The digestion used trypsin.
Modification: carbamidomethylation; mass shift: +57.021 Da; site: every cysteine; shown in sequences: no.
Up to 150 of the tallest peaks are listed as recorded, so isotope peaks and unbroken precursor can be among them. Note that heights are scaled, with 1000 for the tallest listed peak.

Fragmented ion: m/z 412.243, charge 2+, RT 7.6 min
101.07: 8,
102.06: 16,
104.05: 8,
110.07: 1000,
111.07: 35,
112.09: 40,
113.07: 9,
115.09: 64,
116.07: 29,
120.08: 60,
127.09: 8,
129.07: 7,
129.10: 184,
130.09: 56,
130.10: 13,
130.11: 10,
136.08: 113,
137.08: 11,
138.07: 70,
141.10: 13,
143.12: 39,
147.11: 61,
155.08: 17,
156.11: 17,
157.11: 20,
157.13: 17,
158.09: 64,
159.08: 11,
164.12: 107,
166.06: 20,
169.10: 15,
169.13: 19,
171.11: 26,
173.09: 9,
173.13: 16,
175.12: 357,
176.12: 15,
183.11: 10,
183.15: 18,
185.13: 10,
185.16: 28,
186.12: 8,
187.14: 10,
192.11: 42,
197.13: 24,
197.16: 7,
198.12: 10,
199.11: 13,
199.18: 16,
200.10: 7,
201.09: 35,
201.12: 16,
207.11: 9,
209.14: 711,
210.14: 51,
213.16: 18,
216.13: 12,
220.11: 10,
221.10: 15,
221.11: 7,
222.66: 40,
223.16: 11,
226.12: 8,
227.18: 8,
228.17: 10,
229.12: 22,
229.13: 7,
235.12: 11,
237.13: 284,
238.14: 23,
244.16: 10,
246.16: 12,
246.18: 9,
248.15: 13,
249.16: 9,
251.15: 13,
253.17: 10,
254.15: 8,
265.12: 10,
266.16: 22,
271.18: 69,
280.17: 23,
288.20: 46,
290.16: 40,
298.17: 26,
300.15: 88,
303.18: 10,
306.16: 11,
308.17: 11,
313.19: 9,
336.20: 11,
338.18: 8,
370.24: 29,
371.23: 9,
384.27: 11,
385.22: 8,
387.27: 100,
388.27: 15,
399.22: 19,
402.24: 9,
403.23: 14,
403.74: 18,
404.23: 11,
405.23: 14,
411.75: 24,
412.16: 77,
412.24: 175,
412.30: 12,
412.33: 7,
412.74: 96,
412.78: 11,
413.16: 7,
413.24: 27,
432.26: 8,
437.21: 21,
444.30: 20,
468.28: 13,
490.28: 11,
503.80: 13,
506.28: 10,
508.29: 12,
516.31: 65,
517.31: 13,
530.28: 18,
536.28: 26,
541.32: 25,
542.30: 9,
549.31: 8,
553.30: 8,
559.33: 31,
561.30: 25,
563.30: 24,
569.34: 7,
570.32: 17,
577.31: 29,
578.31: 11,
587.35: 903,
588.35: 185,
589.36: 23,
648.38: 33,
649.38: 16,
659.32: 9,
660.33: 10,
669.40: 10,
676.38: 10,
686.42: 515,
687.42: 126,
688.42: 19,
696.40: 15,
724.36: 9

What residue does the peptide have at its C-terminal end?
R (arginine).

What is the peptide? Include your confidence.
HVAEVLR (very high)

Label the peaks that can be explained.
imm. E 102.06, imm. H 110.07, imm. H iso1 111.07, imm. R-NH3 112.09, internal VA-CO 143.12, y1-H2O 157.11, y1-NH3 158.09, internal VA 171.11, internal AE-CO 173.09, y1 175.12, y1 iso1 176.12, internal VL-CO 185.16, internal AE 201.09, internal EV-CO 201.12, a2 209.14, a2 iso1 210.14, internal VL 213.16, internal EV 229.12, b2 237.13, b2 iso1 238.14, y2-NH3 271.18, y2 288.20, b3-H2O 290.16, internal VAE 300.15, b3 308.17, y3-NH3 370.24, y3 387.27, y3 iso1 388.27, internal VAEV 399.22, p-H2O^2 403.23, p^2 412.24, p^2 iso1 412.74, p^2 iso2 413.24, b4 437.21, a5 508.29, y4 516.31, y4 iso1 517.31, b5 536.28, y5-H2O 569.34, y5-NH3 570.32, y5 587.35, y5 iso1 588.35, y5 iso2 589.36, y6 686.42, y6 iso1 687.42, y6 iso2 688.42

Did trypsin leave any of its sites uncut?
Missed sites: 0.

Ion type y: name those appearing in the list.
y1, y2, y3, y4, y5 and y6.

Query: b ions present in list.
b2, b3, b4 and b5.